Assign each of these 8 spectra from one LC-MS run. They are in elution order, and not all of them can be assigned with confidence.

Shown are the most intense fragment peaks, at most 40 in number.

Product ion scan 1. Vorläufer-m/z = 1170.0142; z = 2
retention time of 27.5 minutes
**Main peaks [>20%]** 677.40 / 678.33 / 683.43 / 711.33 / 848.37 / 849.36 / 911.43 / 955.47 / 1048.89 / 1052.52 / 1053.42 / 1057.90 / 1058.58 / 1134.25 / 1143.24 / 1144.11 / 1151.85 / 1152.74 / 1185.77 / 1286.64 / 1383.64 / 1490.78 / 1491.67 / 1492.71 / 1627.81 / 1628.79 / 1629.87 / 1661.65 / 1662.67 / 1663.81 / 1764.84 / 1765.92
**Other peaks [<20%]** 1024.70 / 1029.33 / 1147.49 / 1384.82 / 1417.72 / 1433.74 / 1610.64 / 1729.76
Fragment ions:
| m/z | ion |
|---|---|
| 677.40 | y6 |
| 955.47 | y8 |
| 1185.77 | y10 |
| 1286.64 | y11 |
| 1433.74 | y12 |
| 1490.78 | y13 |
| 1627.81 | y14 |
| 1764.84 | y15 |
| 1029.33 | y17++ |
| 1057.90 | y18++ |
| 711.33 | b6 |
| 848.37 | b7 |
| 1052.52 | b9 |
| 1383.64 | b12 |
| 1661.65 | b14 |
| 678.33 | y6 isotope |
| 1384.82 | b12 isotope |
| 1628.79 | y14 isotope |
| 1662.67 | b14 isotope |
| 1765.92 | y15 isotope |
Peptide: SHGYEHHGFTTEYDTSSQVR picked at isotope +1 (confidence 99%)
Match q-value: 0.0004

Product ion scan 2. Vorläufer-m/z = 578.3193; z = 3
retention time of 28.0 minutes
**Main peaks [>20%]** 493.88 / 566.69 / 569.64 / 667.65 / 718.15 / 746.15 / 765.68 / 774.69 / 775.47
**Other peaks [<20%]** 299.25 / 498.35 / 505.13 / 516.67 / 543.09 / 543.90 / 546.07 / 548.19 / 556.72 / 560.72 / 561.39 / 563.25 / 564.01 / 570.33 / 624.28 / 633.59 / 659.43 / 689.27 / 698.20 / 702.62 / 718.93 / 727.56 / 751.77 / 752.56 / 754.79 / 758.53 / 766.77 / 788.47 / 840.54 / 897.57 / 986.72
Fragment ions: nothing assigned
Peptide: not identified

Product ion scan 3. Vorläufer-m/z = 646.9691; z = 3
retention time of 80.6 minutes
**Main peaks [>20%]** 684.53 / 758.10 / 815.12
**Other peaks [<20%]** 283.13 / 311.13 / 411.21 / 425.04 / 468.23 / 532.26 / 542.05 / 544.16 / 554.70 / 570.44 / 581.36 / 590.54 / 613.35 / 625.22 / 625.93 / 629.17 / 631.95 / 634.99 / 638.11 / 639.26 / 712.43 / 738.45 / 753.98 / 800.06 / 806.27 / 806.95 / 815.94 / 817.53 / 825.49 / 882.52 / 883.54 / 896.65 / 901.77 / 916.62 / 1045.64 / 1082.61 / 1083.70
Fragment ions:
| m/z | ion |
|---|---|
| 570.44 | y9++ |
| 634.99 | y10++ |
| 684.53 | y11++ |
| 758.10 | y12++ |
| 815.12 | y13++ |
| 896.65 | y14++ |
| 311.13 | b2 |
| 425.04 | b3 |
| 283.13 | a2 |
Peptide: FYNFVEYGVDK(cam)DTER (confidence 25%) / FYNFVEYGVD(cam)KDTER (confidence 10%) / FYNFVEYGVDKD(cam)TER (confidence 10%) / FYNFVE(cam)YGVDKDTER (confidence 10%) / another sequence or form (confidence 45%)

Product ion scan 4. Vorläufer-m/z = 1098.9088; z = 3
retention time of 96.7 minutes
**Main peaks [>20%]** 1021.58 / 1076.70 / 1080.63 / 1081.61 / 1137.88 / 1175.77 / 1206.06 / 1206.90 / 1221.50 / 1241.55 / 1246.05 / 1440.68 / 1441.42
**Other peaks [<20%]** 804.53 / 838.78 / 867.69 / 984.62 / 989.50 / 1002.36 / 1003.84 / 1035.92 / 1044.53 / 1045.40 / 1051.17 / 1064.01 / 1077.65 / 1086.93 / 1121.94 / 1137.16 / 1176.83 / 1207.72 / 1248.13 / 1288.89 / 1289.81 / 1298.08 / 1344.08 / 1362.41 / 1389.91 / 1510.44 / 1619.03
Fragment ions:
| m/z | ion |
|---|---|
| 804.53 | y6 |
| 1076.70 | y9 |
| 1175.77 | y10 |
| 1288.89 | y11 |
| 1389.91 | y12 |
| 1619.03 | y14 |
| 867.69 | y15++ |
| 1137.16 | y21++ |
| 1206.06 | y22++ |
| 1241.55 | y23++ |
| 1298.08 | y24++ |
| 1021.58 | b9 |
| 1206.90 | b11 |
| 838.78 | b16++ |
| 1003.84 | b19++ |
| 1246.05 | b24++ |
| 1344.08 | b26++ |
| 1510.44 | b28++ |
| 1051.17 | b20-H2O++ |
| 1077.65 | y9 isotope |
| 1176.83 | y10 isotope |
| 1207.72 | b11 isotope |
| 1289.81 | y11 isotope |
Peptide: ANWAEQIAHGKPSGIDTQTIVSGKPVWFQK picked at isotope +1 (confidence 65%) / ANWAEQ(deam)IAHGKPSGIDTQTIVSGKPVWFQK (confidence 10%) / another sequence or form (confidence 25%)

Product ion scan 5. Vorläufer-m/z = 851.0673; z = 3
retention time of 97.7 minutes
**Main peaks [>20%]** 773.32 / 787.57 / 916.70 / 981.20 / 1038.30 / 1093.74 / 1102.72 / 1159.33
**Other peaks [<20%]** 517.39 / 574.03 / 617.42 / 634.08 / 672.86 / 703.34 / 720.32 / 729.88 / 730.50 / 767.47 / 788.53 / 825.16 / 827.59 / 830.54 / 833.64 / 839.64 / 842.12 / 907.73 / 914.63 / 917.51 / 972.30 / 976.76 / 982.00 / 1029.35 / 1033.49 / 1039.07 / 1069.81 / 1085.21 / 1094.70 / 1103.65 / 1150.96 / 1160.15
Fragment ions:
| m/z | ion |
|---|---|
| 617.42 | y5 |
| 730.50 | y6 |
| 976.76 | y8 |
| 1033.49 | y9 |
| 517.39 | y9++ |
| 574.03 | y10++ |
| 672.86 | y12++ |
| 729.88 | y13++ |
| 787.57 | y14++ |
| 916.70 | y16++ |
| 981.20 | y17++ |
| 1038.30 | y18++ |
| 1102.72 | y19++ |
| 1159.33 | y20++ |
| 773.32 | y20+++ |
| 827.59 | y21+++ |
| 720.32 | b6 |
| 703.34 | b12++ or b6-NH3 |
| 1093.74 | y19-H2O++ or b9 |
Peptide: AYLENEEEDNPTIGDMIGDK(cam)LK (confidence 45%) / AYLENEEEDNPTIGDMIGD(cam)KLK (confidence 20%) / another sequence or form (confidence 35%)

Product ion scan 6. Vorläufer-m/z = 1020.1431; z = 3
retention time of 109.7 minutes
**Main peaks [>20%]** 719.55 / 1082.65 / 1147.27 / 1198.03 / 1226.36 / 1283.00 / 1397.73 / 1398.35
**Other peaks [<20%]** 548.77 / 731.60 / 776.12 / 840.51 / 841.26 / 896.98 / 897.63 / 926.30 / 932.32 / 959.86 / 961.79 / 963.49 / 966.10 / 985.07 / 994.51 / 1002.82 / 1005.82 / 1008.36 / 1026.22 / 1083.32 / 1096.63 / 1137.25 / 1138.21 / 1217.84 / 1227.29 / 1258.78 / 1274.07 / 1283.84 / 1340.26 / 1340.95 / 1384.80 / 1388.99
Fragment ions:
| m/z | ion |
|---|---|
| 731.60 | y6 |
| 1096.63 | y9 |
| 548.77 | y9++ |
| 719.55 | y12++ |
| 776.12 | y13++ |
| 840.51 | y14++ |
| 896.98 | y15++ |
| 961.79 | y16++ |
| 1026.22 | y17++ |
| 1082.65 | y18++ |
| 1147.27 | y19++ |
| 1198.03 | y20++ |
| 1226.36 | y21++ |
| 1283.00 | y22++ |
| 1340.26 | y23++ |
| 1397.73 | y24++ |
| 932.32 | y24+++ |
| 966.10 | y25+++ |
| 1008.36 | b9 |
| 1137.25 | b10 |
| 1138.21 | y19-H2O++ |
| 1274.07 | y22-NH3++ or y22-H2O++ |
Peptide: YTN(deam)DLGTEIEEIEIPEDHLDRAEEAR (confidence 80%) / another sequence or form (confidence 20%)

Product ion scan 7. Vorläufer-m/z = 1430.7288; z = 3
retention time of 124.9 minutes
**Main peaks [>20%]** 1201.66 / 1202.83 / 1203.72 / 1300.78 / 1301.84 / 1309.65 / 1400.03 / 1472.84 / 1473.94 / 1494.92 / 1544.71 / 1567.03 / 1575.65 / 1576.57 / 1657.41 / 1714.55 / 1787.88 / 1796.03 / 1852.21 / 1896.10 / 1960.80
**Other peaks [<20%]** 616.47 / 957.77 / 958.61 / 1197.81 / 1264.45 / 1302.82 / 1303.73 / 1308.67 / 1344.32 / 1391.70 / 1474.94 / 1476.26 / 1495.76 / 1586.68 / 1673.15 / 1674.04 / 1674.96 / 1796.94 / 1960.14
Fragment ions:
| m/z | ion |
|---|---|
| 616.47 | y5 |
| 1201.66 | y10 |
| 1300.78 | y11 |
| 1472.84 | y13 |
| 1673.15 | y15 |
| 1476.26 | y26++ |
| 1575.65 | y28++ |
| 1852.21 | y32++ |
| 1264.45 | y33+++ |
| 1960.14 | y34++ |
| 1308.67 | b23++ |
| 1494.92 | b27++ |
| 1544.71 | b28++ |
| 1586.68 | b14-NH3 |
| 1309.65 | a12 |
| 957.77 | y8 or y17++ |
| 1301.84 | y11 isotope |
| 1473.94 | y13 isotope |
| 1674.04 | y15 isotope |
Peptide: GNVVESIYNYPTHQ(deam)TFFSSSDKLSIGDVPFIVEESKPR picked at isotope +2 (confidence 80%) / another sequence or form (confidence 20%)

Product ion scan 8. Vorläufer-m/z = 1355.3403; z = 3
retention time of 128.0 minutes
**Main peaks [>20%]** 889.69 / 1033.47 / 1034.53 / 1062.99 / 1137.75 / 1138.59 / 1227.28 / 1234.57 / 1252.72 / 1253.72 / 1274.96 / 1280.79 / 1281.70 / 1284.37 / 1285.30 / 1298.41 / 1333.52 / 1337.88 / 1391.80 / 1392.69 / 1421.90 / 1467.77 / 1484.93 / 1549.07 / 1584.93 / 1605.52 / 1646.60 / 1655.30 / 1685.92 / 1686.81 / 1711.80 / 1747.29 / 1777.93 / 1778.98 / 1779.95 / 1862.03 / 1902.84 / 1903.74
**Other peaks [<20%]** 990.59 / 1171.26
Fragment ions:
| m/z | ion |
|---|---|
| 889.69 | y8 |
| 990.59 | y9 |
| 1137.75 | y10 |
| 1252.72 | y11 |
| 1777.93 | y16 |
| 1062.99 | y20++ |
| 1227.28 | y23++ |
| 1549.07 | y30++ |
| 1605.52 | y31++ |
| 1655.30 | y32++ |
| 1711.80 | y33++ |
| 1747.29 | y34++ |
| 1280.79 | b12 |
| 1902.84 | b37++ |
| 1686.81 | b33-H2O++ |
| 1284.37 | y37+++ or y24++ |
| 1778.98 | y16 isotope |
Peptide: NVKDNAIVLEAISGADVN(deam)DSTSAPVDDVDFTSEIGKDIK picked at isotope +1 (confidence 80%) / NVKDNAIVLEAISGADVNDSTSAPVDDVDFTSEIGKDIK picked at isotope +2 (confidence 5%) / another sequence or form (confidence 15%)

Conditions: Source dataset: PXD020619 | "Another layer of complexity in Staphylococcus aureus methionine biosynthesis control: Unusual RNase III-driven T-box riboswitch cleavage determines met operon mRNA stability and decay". The sample was taken from Staphylococcus aureus subsp. aureus str. Newman. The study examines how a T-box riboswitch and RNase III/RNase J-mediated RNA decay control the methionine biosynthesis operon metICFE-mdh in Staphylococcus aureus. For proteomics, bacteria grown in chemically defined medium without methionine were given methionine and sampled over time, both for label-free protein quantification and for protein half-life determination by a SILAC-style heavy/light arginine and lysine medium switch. Conditions of this sample: strain: Newman; material: cells; medium: chemically defined medium without methionine; treatment: methionine addition after methionine deprivation; dose: 10 mM methionine; time: 240 min after methionine addition; method: Orbitrap Elite, label-free. The digest was prepared with trypsin. Acquired with CID fragmentation. Low-resolution MS/MS; allow 0.5 m/z on fragment masses.